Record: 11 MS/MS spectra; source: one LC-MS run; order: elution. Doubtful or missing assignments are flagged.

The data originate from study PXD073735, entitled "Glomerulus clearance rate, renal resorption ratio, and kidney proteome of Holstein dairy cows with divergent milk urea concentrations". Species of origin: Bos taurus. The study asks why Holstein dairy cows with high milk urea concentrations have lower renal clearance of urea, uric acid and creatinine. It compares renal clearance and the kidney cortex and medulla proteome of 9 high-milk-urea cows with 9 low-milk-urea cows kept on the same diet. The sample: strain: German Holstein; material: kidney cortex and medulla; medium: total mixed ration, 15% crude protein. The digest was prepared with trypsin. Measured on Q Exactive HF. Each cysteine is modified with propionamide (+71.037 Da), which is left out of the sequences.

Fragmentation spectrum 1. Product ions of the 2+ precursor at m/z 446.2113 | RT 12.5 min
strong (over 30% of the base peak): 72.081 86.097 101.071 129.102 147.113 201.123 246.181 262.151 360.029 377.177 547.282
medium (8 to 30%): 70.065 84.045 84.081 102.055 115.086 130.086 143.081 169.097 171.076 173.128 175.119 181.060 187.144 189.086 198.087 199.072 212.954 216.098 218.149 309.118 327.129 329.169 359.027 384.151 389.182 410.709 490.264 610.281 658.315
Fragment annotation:
175.119: y(1)+
262.151: y(2)+
377.177: y(3)+
490.264: y(4)+
547.282: y(5)+
658.315: y(6)-NH3+
329.169: y(6)-H2O++
199.072: b(2)-H2O+
327.129: b(3)-H2O+
384.151: b(4)-H2O+
102.055: a(1)+
189.086: a(2)+
84.045: imm E-H2O
86.097: imm L/I
101.071: imm Q
Candidate peptides: {"ESQGLDSR": "confident"}
PTMs: none
Mass error: -1.5 ppm
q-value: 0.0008

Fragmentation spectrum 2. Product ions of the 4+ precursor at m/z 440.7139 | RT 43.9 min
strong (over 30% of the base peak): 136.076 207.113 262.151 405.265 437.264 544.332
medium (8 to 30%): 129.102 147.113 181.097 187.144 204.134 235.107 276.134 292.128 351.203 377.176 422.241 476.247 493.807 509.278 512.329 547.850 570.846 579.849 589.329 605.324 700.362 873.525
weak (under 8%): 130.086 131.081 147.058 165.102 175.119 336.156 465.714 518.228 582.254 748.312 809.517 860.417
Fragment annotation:
147.113: y(1)+
204.134: y(2)+
351.203: y(3)+
422.241: y(4)+
276.134: b(2)+
129.102: y(1)-H2O+
130.086: y(1)-NH3+
748.312: b(6)-NH3+
860.417: b(7)-H2O+
518.228: b(8)-NH3++
582.254: b(10)-NH3++
Candidate peptides: {"QFNHTHICAGASAFGK": "fairly confident"}
PTMs: only the fixed ones
Mass error: +0.3 ppm
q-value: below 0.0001

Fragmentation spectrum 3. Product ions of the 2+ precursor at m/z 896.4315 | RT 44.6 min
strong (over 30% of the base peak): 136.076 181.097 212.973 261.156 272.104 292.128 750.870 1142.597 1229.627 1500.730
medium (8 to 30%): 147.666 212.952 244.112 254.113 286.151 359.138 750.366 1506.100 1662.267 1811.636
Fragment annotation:
261.156: y(2)+
1142.597: y(10)+
1229.627: y(11)+
1500.730: y(13)+
750.870: y(13)++
292.128: b(2)+
244.112: internal PC-CO
272.104: internal PC
359.138: internal PCS
136.076: imm Y
Candidate peptides: {"YQPCSPATQEELINK": "fairly confident"}
PTMs: only the fixed ones
Mass error: -1.4 ppm
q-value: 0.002

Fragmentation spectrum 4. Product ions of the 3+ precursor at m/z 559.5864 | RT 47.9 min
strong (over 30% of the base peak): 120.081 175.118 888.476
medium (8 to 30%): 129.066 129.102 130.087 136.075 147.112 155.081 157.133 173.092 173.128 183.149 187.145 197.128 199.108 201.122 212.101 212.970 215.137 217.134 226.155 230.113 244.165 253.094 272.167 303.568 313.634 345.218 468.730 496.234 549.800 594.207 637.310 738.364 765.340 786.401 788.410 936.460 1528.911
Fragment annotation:
147.112: y(1)+
496.234: y(4)+
738.364: y(6)+
936.460: y(8)+
468.730: y(8)++
765.340: y(13)++
313.634: b(5)++
129.102: y(1)-H2O+
130.087: y(1)-NH3+
217.134: a(2)+
120.081: imm F
136.075: imm Y
Candidate peptides: {"FPEDHDPTIEDAYK": "fairly confident"}
PTMs: none
Mass error: +0.5 ppm
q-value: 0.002

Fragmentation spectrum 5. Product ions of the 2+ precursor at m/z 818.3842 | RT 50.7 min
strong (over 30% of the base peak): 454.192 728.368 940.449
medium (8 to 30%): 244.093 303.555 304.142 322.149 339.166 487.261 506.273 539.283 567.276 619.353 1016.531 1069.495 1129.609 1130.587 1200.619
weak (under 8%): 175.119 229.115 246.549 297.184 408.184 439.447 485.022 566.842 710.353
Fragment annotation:
175.119: y(1)+
487.261: y(5)+
728.368: y(8)+
940.449: y(10)+
1069.495: y(11)+
339.166: b(3)+
454.192: b(4)+
567.276: b(5)+
710.353: y(8)-H2O+
539.283: a(5)+
244.093: internal QD
Candidate peptides: {"(pyro)-QVQDLEPDPGSPGSAR": "fairly confident"}
PTMs: cyclisation to pyroglutamate on the N-terminus
Mass error: +0.1 ppm
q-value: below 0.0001

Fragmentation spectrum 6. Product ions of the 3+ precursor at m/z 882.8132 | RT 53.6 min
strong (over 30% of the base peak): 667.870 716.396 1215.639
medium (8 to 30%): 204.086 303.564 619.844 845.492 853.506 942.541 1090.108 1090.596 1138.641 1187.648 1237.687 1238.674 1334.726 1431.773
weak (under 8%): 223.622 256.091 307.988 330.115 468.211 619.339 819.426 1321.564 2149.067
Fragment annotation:
853.506: y(8)+
1237.687: y(12)+
619.339: y(12)++
1334.726: y(13)+
667.870: y(13)++
1431.773: y(14)+
716.396: y(14)++
1090.108: y(22)++
1138.641: y(23)++
468.211: b(5)+
1215.639: b(13)+
256.091: b(3)-H2O+
1187.648: a(13)+
619.844: y(12)++ M+1
Candidate peptides: {"DTGPPPPAAKPSVPPPSAEPQIATPVK": "tentative"}

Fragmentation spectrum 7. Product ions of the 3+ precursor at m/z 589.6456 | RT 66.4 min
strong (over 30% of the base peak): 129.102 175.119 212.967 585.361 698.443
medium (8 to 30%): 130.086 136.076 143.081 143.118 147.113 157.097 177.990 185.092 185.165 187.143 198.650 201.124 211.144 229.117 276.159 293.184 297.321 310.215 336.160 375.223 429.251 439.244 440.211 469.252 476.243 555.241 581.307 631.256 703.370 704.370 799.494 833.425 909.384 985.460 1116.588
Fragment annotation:
147.113: y(1)+
276.159: y(2)+
375.223: y(3)+
585.361: y(5)+
293.184: y(5)++
698.443: y(6)+
799.494: y(7)+
1116.588: y(10)+
143.081: b(2)+
129.102: y(1)-H2O+
130.086: y(1)-NH3+
310.215: internal PLV
555.241: internal PGGLDD
Candidate peptides: {"AAPSPGGLDDSTLPLVEK": "fairly confident"}
PTMs: none
Mass error: +2.9 ppm
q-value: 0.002

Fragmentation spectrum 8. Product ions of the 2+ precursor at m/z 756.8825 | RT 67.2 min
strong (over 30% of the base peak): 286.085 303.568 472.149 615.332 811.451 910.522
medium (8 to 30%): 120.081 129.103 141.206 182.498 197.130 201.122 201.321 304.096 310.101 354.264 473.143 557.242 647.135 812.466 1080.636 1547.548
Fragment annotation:
615.332: y(5)+
811.451: y(7)+
910.522: y(8)+
1080.636: y(10)+
304.096: b(2)+
129.103: y(1)-H2O+
286.085: b(2)-H2O+
472.149: b(4)-H2O+
197.130: internal VP
Candidate peptides: {"ECEGIVPVPLEEK": "fairly confident"}
PTMs: only the fixed ones
Mass error: -2.4 ppm
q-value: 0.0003

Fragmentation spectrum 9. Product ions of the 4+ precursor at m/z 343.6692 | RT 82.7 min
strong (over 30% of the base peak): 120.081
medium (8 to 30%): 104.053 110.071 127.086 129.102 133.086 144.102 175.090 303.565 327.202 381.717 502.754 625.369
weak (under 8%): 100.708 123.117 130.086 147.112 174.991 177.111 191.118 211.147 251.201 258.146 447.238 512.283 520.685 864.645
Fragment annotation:
147.112: y(1)+
512.283: y(4)+
625.369: y(5)+
381.717: y(6)++
447.238: y(7)++
129.102: y(1)-H2O+
130.086: y(1)-NH3+
258.146: y(2)-H2O+
502.754: y(8)-H2O++
191.118: a(2)+
104.053: imm M
110.071: imm H
120.081: imm F
Candidate peptides: {"FAMEMHIVHEK": "confident"}
PTMs: none
Mass error: +0.1 ppm
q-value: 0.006

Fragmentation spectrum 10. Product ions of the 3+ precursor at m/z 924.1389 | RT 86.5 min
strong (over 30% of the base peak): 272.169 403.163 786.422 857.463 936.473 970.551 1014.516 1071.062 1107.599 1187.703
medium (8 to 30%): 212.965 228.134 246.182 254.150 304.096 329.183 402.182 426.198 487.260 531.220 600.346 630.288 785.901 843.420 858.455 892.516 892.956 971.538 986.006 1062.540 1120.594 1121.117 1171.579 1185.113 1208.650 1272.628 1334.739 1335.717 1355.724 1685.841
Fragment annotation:
272.169: y(2)+
487.260: y(4)+
600.346: y(5)+
786.422: y(6)+
857.463: y(7)+
970.551: y(8)+
1107.599: y(9)+
1208.650: y(10)+
1355.724: y(11)+
785.901: y(13)++
1685.841: y(14)+
843.420: y(14)++
892.956: y(15)++
936.473: y(16)++
986.006: y(17)++
1014.516: y(18)++
1071.062: y(19)++
1120.594: y(20)++
1185.113: y(21)++
228.134: b(2)+
402.182: b(3)+
531.220: b(4)+
630.288: b(5)+
1062.540: y(19)-NH3++
304.096: internal CE
329.183: internal INT
403.163: internal CEV
Candidate peptides: {"LNCEVLGVSVDSQFTHLAWINTPR": "confident"}
PTMs: only the fixed ones
Mass error: +1.5 ppm
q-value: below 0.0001

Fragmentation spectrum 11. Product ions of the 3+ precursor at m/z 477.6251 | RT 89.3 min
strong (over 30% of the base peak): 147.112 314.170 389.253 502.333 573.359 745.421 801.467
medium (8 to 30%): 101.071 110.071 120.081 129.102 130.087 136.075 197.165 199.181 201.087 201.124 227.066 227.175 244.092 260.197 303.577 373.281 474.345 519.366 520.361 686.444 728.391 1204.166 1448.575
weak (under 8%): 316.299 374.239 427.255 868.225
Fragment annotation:
147.112: y(1)+
260.197: y(2)+
373.281: y(3)+
573.359: y(5)+
686.444: y(6)+
801.467: y(7)+
389.253: b(3)+
502.333: b(4)+
745.421: b(6)+
129.102: y(1)-H2O+
130.087: y(1)-NH3+
728.391: b(6)-NH3+
474.345: a(4)+
199.181: internal LL-CO
201.087: internal AE
227.175: internal LL
244.092: internal QD
314.170: internal IAE
374.239: internal FLL
427.255: internal IAEL
101.071: imm Q
120.081: imm F
Candidate peptides: {"KFLLQDIAELIK": "confident"}
PTMs: none
Mass error: -0.7 ppm
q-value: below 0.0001